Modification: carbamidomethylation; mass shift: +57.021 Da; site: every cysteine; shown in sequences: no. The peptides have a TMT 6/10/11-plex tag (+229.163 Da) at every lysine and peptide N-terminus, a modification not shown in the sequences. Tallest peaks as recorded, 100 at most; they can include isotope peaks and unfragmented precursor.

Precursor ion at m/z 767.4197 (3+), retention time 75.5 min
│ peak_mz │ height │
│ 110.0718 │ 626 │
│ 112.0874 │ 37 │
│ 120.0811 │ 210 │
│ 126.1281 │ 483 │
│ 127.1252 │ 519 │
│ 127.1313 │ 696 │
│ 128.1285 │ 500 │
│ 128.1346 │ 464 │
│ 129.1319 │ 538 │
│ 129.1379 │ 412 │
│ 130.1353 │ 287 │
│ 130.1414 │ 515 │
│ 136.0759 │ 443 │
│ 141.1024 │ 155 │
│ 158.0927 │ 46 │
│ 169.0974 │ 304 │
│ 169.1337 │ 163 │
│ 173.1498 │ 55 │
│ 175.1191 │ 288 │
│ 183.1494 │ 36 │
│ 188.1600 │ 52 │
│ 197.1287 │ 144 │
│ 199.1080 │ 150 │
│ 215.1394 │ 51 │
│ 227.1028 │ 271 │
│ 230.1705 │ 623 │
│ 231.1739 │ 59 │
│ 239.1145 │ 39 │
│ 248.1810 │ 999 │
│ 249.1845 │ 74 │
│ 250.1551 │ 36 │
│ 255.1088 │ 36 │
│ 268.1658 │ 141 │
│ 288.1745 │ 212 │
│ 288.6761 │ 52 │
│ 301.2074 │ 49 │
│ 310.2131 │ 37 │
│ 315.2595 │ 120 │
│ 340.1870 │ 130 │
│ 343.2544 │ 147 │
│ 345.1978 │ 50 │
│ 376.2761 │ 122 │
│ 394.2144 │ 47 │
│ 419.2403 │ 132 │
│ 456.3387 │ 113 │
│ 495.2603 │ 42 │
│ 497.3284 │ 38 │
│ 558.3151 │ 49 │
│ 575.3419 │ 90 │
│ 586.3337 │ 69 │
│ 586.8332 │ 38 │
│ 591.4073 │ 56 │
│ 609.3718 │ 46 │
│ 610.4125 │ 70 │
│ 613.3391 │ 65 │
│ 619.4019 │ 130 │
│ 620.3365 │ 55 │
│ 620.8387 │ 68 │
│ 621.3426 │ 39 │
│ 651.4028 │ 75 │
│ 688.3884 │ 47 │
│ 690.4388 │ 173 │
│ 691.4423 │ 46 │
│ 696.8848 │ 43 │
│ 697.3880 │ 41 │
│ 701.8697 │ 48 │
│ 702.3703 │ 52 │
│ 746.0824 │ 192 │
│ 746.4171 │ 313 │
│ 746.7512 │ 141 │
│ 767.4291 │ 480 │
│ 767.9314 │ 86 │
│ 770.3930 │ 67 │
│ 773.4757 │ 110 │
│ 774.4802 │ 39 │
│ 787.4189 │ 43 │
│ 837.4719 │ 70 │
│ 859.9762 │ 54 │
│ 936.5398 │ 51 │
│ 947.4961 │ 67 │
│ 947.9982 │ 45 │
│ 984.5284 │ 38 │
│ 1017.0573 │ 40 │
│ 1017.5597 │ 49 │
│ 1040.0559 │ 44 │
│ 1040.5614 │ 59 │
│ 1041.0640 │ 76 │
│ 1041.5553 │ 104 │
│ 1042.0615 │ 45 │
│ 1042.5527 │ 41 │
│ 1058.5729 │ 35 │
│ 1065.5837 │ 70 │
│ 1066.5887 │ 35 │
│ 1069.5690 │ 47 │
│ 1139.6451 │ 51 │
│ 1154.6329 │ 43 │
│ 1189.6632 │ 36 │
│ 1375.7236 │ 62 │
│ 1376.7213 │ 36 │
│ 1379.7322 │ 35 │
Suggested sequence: ILYAM[Oxidation]YELGLTPDRPFR
Estimated confidence: near certain
Modifications: oxidation on M5
Intensity explained: 60%
Bond coverage: 11 of 16
Protein match: DNA gyrase subunit A (gyrA, Q31RN3)
Residues: 47-63
Species: Synechococcus elongatus
Precursor neutral mass: 2299.237 Da
Residues the ladder does not order: Y6-E7, G9-T11, P12-D13, P15-F16
Peak assignments: 175.1191 -> y1+, 419.2403 -> y3+, 575.3419 -> y4+, 288.1745 -> y4++, 787.4189 -> y6+, 394.2144 -> y6++, 1058.5729 -> y9+, 586.3337 -> y10++, 343.2544 -> b1+, 456.3387 -> b2+, 619.4019 -> b3+, 690.4388 -> b4+, 837.4719 -> b5+, 158.0927 -> y1-NH3+, 558.3151 -> y4-NH3+, 770.3930 -> y6-NH3+, 984.5284 -> y8-NH3+, 1154.6329 -> y10-NH3+, 773.4757 -> b5-CH4SO+, 936.5398 -> b6-CH4SO+, 1065.5837 -> b7-CH4SO+, 315.2595 -> a1+, 591.4073 -> a3+, 746.0824 -> p-CH4SO+++, 112.0874 -> Imm-R-NH3, 120.0811 -> Imm-F, 136.0759 -> Imm-Y, 230.1705 -> cleaved tag, 126.1281 -> reporter ion, 127.1252 -> reporter ion, 127.1313 -> reporter ion, 128.1285 -> reporter ion, 128.1346 -> reporter ion, 129.1319 -> reporter ion, 129.1379 -> reporter ion, 130.1353 -> reporter ion, 130.1414 -> reporter ion, 231.1739 -> cleaved tag isotope, 288.6761 -> y4++ isotope, 586.8332 -> y10++ isotope, 691.4423 -> b4+ isotope, 746.4171 -> p-CH4SO+++ isotope, 746.7512 -> p-CH4SO+++ 2nd isotope, 774.4802 -> b5-CH4SO+ isotope, 1066.5887 -> b7-CH4SO+ isotope

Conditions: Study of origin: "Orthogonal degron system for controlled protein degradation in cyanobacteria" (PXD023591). Sample organism: Synechococcus elongatus PCC 7942 = FACHB-805. The sample: strain: PCC 7942; method: TMT labelling, nanoLC-MS/MS Q Exactive HF-X, HCD DDA; mixed conditions: uninduced, 2 h induced, 4 h induced degron system (3 replicates each). Peptides were produced with trypsin as the protease.